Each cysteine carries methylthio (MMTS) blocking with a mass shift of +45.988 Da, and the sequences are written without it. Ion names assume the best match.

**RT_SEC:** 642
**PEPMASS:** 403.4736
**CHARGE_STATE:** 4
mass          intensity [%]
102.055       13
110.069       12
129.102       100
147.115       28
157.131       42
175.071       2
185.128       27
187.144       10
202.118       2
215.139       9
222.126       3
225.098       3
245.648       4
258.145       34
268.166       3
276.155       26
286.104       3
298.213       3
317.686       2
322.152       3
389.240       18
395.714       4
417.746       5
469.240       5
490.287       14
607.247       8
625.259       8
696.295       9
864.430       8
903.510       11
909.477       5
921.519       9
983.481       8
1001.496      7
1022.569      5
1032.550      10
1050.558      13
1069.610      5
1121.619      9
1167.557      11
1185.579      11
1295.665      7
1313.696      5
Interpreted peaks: y1 = 147.115, y2 = 276.155, y3 = 389.240, y4 = 490.287, y4²⁺ = 245.648, y8 = 864.430, y9 = 1001.496, y11 = 1185.579, b2 = 185.128, b3 = 298.213, b8²⁺ = 417.746, b9 = 921.519, b10 = 1050.558, y1-H2O = 129.102, y2-H2O = 258.145, y9-H2O = 983.481, y11-H2O = 1167.557, y12-H2O = 1295.665, b9-H2O = 903.510, b10-H2O = 1032.550, a2 = 157.131, a10 = 1022.569, int. SS = 175.071, int. TI-CO = 187.144, int. TI = 215.139, int. SH = 225.098, int. PSH = 322.152, int. PSHSSE = 625.259, imm(E) = 102.055, imm(H) = 110.069
Leading candidate: IALKPSHSSEATIEK
Confidence: 0.99
Alternatives: none
PTMs: none
Mass error: -1.4 ppm
Cleavages seen: 12 of 14
Order taken from the database: I1-A2, P5-S6

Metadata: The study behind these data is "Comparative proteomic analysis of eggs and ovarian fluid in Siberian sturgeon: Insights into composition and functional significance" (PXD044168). The sample originates from Acipenser baerii. The protease here was trypsin. The measurements were made on Orbitrap Exploris 480.